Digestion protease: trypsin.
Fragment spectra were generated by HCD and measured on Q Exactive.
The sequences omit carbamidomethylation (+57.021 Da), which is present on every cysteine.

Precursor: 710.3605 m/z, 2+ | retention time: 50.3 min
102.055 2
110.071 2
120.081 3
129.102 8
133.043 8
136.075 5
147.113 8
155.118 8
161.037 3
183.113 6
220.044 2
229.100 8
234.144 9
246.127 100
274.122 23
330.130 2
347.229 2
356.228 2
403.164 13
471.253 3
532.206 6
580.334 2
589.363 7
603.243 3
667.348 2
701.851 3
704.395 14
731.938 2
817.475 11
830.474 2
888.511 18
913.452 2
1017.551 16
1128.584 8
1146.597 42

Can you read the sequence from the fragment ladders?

The precursor sits at m/z 710.3605 with charge 2+, so the neutral mass is 1418.706 Da.

y series from the C-terminal end, starting value H2O + H+ (19.018):
y1 147.113: +128.095 = K
y2 234.144: +87.031 = S
y3 347.229: +113.085 = L/I
y? 589.363: +242.134 = a gap that may be E + L/I, or K + N (this step gives no order)
y? 704.395: +115.032 = D
y? 817.475: +113.080 = L/I
y? 888.511: +71.036 = A
y? 1017.551: +129.040 = E
y? 1146.597: +129.046 = E
Gap between the last y ion and the whole peptide (MH+): 273.12 = a gap that may be C(+57.02) + L/I, or S + W (this step gives no order)

The b ladder begins at 1.007 (a proton) and is read from the N-terminus:
b2 274.122: +273.115 = a gap that may be C(+57.02) + L/I, or S + W (this step gives no order)
b3 403.164: +129.042 = E
b4 532.206: +129.042 = E
b5 603.243: +71.037 = A

What the steps support is <273.115>EEALD<242.134>LSK; they leave the rest open. Read L as L or I.

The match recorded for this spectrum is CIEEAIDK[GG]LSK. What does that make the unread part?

C[Carbamidomethyl]I weighs 273.115, for the gap of 273.115.
K[GG] weighs 242.138, for the gap of 242.134.
Its calculated mass is 1418.708 Da, and the precursor gives 1418.706.

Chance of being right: 0.99
Annotated peaks: 102.055: Imm-E | 129.102: y1-H2O | 133.043: a1 | 147.113: y1 | 234.144: y2 | 246.127: a2 | 274.122: b2 | 330.130: int(EEA) | 347.229: y3 | 356.228: int(K[GG]L) | 403.164: b3 | 471.253: int(IDK[GG]) | 532.206: b4 | 589.363: y4 | 603.243: b5 | 701.851: p-NH3++ | 704.395: y5 | 817.475: y6 | 888.511: y7 | 1017.551: y8 | 1128.584: y9-H2O | 1146.597: y9